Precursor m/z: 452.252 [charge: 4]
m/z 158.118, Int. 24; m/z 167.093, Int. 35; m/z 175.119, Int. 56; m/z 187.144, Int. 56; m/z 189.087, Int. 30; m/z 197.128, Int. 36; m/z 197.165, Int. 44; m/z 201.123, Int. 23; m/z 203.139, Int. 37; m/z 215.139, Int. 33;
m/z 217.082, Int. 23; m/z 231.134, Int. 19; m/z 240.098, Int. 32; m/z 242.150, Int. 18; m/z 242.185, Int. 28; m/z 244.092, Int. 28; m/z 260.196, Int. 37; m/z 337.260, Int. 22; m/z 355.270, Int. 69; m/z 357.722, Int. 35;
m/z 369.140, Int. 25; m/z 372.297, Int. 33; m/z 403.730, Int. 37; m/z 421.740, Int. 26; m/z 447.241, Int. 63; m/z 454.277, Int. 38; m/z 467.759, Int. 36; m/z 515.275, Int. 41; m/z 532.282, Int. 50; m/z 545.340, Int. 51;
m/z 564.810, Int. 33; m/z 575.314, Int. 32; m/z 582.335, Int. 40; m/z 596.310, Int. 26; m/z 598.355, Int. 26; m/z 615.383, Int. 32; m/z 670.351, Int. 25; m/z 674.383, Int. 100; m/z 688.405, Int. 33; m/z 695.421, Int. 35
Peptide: KLIQDQQEQIQH[Carbamidomethyl]LK
Confidence: good
Elemental formula: C78H132N24O25
Theoretical neutral mass: 1804.9795 Da
Bonds covered: 7 of 13
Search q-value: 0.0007
From protein: DNA repair protein RAD50 (RAD50, Q92878)
Annotated peaks:
m/z 158.118, Int. 24 = n/a; m/z 167.093, Int. 35 = n/a; m/z 175.119, Int. 56 = n/a; m/z 187.144, Int. 56 = n/a; m/z 189.087, Int. 30 = n/a; m/z 197.128, Int. 36 = n/a; m/z 197.165, Int. 44 = n/a; m/z 201.123, Int. 23 = n/a; m/z 203.139, Int. 37 = n/a; m/z 215.139, Int. 33 = n/a;
m/z 217.082, Int. 23 = n/a; m/z 231.134, Int. 19 = n/a; m/z 240.098, Int. 32 = n/a; m/z 242.150, Int. 18 = n/a; m/z 242.185, Int. 28 = b2; m/z 244.092, Int. 28 = n/a; m/z 260.196, Int. 37 = y2; m/z 337.260, Int. 22 = b3-18; m/z 355.270, Int. 69 = b3; m/z 357.722, Int. 35 = n/a;
m/z 369.140, Int. 25 = n/a; m/z 372.297, Int. 33 = n/a; m/z 403.730, Int. 37 = y6-17(2+); m/z 421.740, Int. 26 = n/a; m/z 447.241, Int. 63 = n/a; m/z 454.277, Int. 38 = y3; m/z 467.759, Int. 36 = y7-18(2+); m/z 515.275, Int. 41 = n/a; m/z 532.282, Int. 50 = y8-17(2+); m/z 545.340, Int. 51 = n/a;
m/z 564.810, Int. 33 = n/a; m/z 575.314, Int. 32 = n/a; m/z 582.335, Int. 40 = y4; m/z 596.310, Int. 26 = y9-17(2+); m/z 598.355, Int. 26 = b5; m/z 615.383, Int. 32 = n/a; m/z 670.351, Int. 25 = n/a; m/z 674.383, Int. 100 = n/a; m/z 688.405, Int. 33 = n/a; m/z 695.421, Int. 35 = y5

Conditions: The sample was taken from Homo sapiens. The sample: material: purified recombinant MRN complex with ATM and DNA; strain: Expi293F (expression host); treatment: BS3 crosslinking with 80 bp dsDNA, ATP and ATM; extract: in-gel trypsin digest. Protein digestion was performed with trypsin. Recorded on Orbitrap Exploris 480. Fragment peaks have been charge-reduced to 1+ wherever their charge could be determined.